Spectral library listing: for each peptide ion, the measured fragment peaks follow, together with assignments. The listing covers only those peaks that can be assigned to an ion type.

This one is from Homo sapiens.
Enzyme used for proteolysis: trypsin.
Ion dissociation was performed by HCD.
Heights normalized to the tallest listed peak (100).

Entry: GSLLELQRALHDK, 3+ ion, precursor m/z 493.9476
110.070 7 imm. H
117.065 10 a2
129.102 5 y1-H2O
145.060 11 b2
147.112 8 y1
173.128 14 internal-SL-CO
201.123 6 internal-SL
215.138 7 internal-LE-CO
240.134 22 b3-H2O
243.133 7 internal-LE
258.144 7 b3
262.139 17 y2
399.201 7 y3
434.243 3 y7++
487.948 9 precursor-H2O+++
490.787 13 y8++
546.304 8 y9-H2O++
555.306 63 y9++
602.844 5 y10-H2O++
603.350 6 y10-H2O++ 13C
611.848 100 y10++
668.390 32 y11++
1109.614 4 y9
Confidence: 0.99

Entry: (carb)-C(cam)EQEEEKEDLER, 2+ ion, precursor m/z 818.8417
133.043 31 imm. C(cam)
175.119 71 y1
176.049 50 a1
204.044 100 b1
230.114 18 internal-EQ-CO
240.098 19 internal-EQ-H2O
258.109 28 internal-EQ
304.161 20 y2
333.086 47 b2
387.152 16 internal-EQE
417.245 94 y3
444.118 17 b3-NH3
532.273 50 y4
643.795 19 y10-H2O++
644.290 45 y5-NH3
661.315 77 y5
708.317 16 y11-H2O++
789.410 66 y6
810.328 39 precursor-NH3++
918.452 87 y7
1029.486 21 y8-H2O
1047.495 94 y8
1158.530 23 y9-H2O
1176.537 89 y9
1287.571 31 y10-NH3
1304.594 43 y10
1433.637 35 y11
Confidence: 0.99